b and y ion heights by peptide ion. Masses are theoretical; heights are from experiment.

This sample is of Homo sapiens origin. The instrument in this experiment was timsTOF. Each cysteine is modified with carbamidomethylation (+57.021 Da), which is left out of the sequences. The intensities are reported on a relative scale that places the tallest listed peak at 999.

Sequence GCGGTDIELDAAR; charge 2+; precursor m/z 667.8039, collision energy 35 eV
787.431 | 999 = y7
1060.527 | 715 = y10
661.261 | 707 = b7
902.458 | 700 = y8
548.177 | 496 = b6
674.347 | 452 = y6
1003.505 | 430 = y9
317.193 | 394 = y3
545.304 | 262 = y5
1117.548 | 168 = y11
432.220 | 95 = y4

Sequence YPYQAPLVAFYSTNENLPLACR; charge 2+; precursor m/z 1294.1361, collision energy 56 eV
843.451 | 999 = y7
1150.593 | 752 = b10
932.488 | 641 = b8
616.324 | 541 = y5
623.282 | 202 = b5
1003.525 | 82 = b9

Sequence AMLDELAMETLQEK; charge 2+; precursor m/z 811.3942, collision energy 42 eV
431.196 | 999 = b4
878.429 | 989 = y7
316.169 | 951 = b3
618.346 | 873 = y5
560.238 | 863 = b5
1062.550 | 805 = y9
673.323 | 786 = b6
747.388 | 611 = y6
949.466 | 553 = y8
1306.620 | 369 = y11
744.360 | 262 = b7
1191.593 | 184 = y10

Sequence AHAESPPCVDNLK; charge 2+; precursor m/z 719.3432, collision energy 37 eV
489.267 | 999 = y4
496.215 | 936 = b5
593.268 | 555 = b6
748.366 | 547 = y6
1229.583 | 507 = y11
409.183 | 373 = b4
280.140 | 365 = b3
942.471 | 349 = y8
845.419 | 325 = y7

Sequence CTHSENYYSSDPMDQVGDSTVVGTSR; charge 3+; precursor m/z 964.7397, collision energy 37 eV
908.333 | 999 = b15(2+)
774.870 | 858 = y15(2+)
420.220 | 792 = y4
519.289 | 744 = y5
1237.000 | 707 = b22(2+)
618.357 | 650 = y6
986.378 | 603 = b17(2+)
1000.947 | 547 = y19(2+)
1205.612 | 519 = y12
729.262 | 490 = b6
957.867 | 471 = b16(2+)
1077.553 | 471 = y11
978.485 | 462 = y10
892.325 | 452 = b7
806.437 | 405 = y8
1142.421 | 302 = b9
921.464 | 236 = y9

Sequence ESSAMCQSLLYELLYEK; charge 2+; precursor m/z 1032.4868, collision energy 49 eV
552.303 | 999 = y4
666.222 | 986 = b6
1270.693 | 947 = y10
794.281 | 895 = b7
1270.544 | 869 = b11
506.192 | 688 = b5
665.387 | 675 = y5
881.313 | 661 = b8
1512.671 | 610 = b13
957.493 | 558 = y7
1070.577 | 454 = y8
1558.782 | 337 = y12
794.429 | 260 = y6
1399.587 | 130 = b12

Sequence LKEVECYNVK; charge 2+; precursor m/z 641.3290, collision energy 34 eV
683.318 | 999 = y5
371.229 | 933 = b3
523.287 | 768 = y4
812.361 | 724 = y6
1168.567 | 373 = y9
911.429 | 285 = y7
1040.472 | 132 = y8

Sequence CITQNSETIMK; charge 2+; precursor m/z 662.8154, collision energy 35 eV
708.360 | 999 = y6
950.461 | 971 = y8
274.122 | 943 = b2
621.328 | 930 = y5
375.170 | 902 = b3
617.271 | 888 = b5
503.228 | 721 = b4
1051.509 | 721 = y9
822.403 | 513 = y7